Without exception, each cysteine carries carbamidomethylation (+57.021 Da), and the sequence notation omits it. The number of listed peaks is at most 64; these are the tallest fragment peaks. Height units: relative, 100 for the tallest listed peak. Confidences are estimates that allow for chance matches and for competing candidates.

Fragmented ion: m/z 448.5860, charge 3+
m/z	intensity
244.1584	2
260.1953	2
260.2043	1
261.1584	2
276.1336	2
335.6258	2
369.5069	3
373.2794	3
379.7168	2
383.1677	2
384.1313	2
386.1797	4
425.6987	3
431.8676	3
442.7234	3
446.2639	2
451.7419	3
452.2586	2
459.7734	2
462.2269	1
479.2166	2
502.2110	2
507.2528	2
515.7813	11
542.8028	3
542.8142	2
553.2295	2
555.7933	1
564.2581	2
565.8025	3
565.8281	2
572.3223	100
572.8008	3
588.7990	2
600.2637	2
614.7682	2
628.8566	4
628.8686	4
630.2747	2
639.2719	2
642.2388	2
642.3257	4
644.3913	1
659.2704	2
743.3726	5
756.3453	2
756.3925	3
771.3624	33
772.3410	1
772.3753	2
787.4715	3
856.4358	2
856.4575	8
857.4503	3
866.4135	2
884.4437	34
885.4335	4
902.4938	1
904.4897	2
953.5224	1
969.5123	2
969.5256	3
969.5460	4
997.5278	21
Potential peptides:
#1 SILQDREEILK (confident, 99%)
Mods: none
Elemental formula: C58H102N16O20
Calculated mass: 1342.7456 Da
Intensity explained: 37%
Cleavages seen: 7 of 10
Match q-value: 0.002
Protein match: Uncharacterized protein (NEF87_002058, A0ABY6HQJ0)
Position in protein: 4-14
Taxon: Candidatus Lokiarchaeum
Precursor neutral mass: 1342.736 Da
Residues whose order the peaks leave open: R6-E8, L10-K11
Peak assignments: {"260.1953": "y2", "373.2794": "y3", "451.7419": "y7 2+", "515.7813": "y8 2+", "572.3223": "y9 2+", "628.8686": "y10 2+", "787.4715": "y6", "902.4938": "y7"}

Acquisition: Biological source: Candidatus Lokiarchaeum ossiferum. Experimental condition: material: formaldehyde-crosslinked cell lysate; treatment: anti-Lokiactin antibody pull-down; extract: immunoprecipitation, on-bead digest. The protease here was trypsin. Source instrument: timsTOF HT.